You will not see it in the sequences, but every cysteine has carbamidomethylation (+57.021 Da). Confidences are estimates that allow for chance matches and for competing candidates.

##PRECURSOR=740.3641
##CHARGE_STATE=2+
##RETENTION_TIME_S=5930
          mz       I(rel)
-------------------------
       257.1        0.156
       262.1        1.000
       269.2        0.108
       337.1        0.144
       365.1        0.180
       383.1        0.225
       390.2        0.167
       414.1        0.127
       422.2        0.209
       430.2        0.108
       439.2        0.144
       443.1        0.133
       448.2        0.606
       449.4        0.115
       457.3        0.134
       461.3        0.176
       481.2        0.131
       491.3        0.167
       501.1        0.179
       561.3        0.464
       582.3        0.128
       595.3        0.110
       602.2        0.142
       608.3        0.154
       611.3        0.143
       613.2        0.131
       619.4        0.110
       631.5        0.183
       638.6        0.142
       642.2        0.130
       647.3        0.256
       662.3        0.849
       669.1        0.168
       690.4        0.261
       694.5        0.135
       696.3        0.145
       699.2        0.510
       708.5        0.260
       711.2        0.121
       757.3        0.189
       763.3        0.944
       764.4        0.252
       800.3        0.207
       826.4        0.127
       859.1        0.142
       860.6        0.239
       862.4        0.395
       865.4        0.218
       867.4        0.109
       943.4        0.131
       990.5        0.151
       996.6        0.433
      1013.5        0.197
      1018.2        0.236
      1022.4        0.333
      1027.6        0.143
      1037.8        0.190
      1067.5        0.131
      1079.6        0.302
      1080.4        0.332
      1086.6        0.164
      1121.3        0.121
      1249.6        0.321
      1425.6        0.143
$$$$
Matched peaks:
| m/z | ion |
|---|---|
| 262.1 | y2 |
| 448.2 | y4 |
| 561.3 | y5 |
| 662.3 | y6 |
| 763.3 | y7 |
| 862.4 | y8 |
| 1022.4 | y9 |
| 1079.6 | y10 |
| 619.4 | y12^2 |
| 383.1 | b4-H2O |
| 699.2 | b7-H2O |
| 800.3 | b8-H2O |
| 430.2 | a5 or y4-H2O |
| 764.4 | y7+i |
Best candidate: ELGTGCVTTLADSR, 99%
Calculated mass: 1478.7035 Da | Share of listed intensity explained: 42% | Backbone bonds with an ion: 9 of 13 | Observed mass: 1478.714 Da | Residues whose order the peaks leave open: E1-L2, G3-T4, A11-D12, S13-R14

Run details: The sample comes from Leishmania donovani. Sample details: strain: HU3; material: promastigote cells; time: mid-logarithmic growth phase; medium: RPMI with 10% fetal bovine serum and hemin. Digestion of the proteins employed trypsin. MS used: LTQ Orbitrap Velos. Fragment masses are of low resolution, good to about 0.5 m/z.